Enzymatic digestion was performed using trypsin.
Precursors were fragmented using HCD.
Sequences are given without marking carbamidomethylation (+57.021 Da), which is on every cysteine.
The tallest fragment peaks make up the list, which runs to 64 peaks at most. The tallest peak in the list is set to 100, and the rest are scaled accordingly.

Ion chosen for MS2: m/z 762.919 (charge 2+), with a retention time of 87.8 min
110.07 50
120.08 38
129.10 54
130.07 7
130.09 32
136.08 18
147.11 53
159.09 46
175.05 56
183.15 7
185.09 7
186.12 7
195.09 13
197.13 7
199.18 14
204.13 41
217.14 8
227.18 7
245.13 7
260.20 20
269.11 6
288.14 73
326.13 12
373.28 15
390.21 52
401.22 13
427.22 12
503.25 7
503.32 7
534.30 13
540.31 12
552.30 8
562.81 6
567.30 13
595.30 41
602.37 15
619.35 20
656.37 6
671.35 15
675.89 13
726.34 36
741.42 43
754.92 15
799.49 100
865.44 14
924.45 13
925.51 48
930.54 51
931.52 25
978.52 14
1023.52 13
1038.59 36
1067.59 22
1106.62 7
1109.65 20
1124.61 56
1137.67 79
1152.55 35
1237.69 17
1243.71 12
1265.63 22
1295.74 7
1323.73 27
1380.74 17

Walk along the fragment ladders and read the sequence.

Precursor (2+) at m/z 762.919: neutral mass 1523.823 Da.

Beginning at water plus a proton (19.018), read the y ions from the C-terminus:
y1 147.11: +128.09 = K
y2 260.20: +113.09 = L/I
y3 373.28: +113.08 = L/I
y ion 799.49: +426.21 = residues not identified by this step
y ion 930.54: +131.05 = M
y ion 1067.59: +137.05 = H
y ion 1124.61: +57.02 = G
y ion 1237.69: +113.08 = L/I
How far from the last y ion to MH+? 287.14 = a gap that could be M + R, or T + W

b-ion ladder, read starting at the N-terminus, from a single proton (1.007):
b ion 175.05: +174.04 = residues not identified by this step
b ion 288.14: +113.09 = L/I
b ion 401.22: +113.08 = L/I
b ion 595.30: +194.08 = a gap that could be G + H
b ion 726.34: +131.04 = M
b ion 924.45: +198.11 = a gap that could be P + T
b ion 1023.52: +99.07 = V
b ion 1152.55: +129.03 = E
b ion 1265.63: +113.08 = L/I
MH+ minus water minus the last b ion: 241.19 = a gap that could be K + L/I

What the steps support is [gap 174.04]LLGHM[gap 198.11]VELLK; they leave the rest open. L is written for L/I.

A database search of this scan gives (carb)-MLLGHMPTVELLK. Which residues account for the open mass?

174.04 Da is (carb)-M, whose residues add up to 174.046.
198.11 Da is PT, whose residues add up to 198.100.
The whole peptide comes to 1523.820 Da, against 1523.823 measured.

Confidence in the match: secure
Marked peaks: {"110.07": "imm H", "129.10": "y1-H2O", "130.09": "y1-NH3", "147.11": "y1", "175.05": "b1", "195.09": "int GH", "199.18": "int LL-CO", "227.18": "int LL", "260.20": "y2", "269.11": "int HM", "288.14": "b2", "326.13": "int GHM", "373.28": "y3", "401.22": "b3", "427.22": "int PTVE", "503.25": "b9-H2O^2", "534.30": "y9^2", "540.31": "int PTVEL", "562.81": "y10^2", "595.30": "b5", "619.35": "y11^2", "675.89": "y12^2", "726.34": "b6", "799.49": "y7", "924.45": "b8", "930.54": "y8", "1023.52": "b9", "1067.59": "y9", "1106.62": "y10-H2O", "1124.61": "y10", "1152.55": "b10", "1237.69": "y11", "1265.63": "b11"}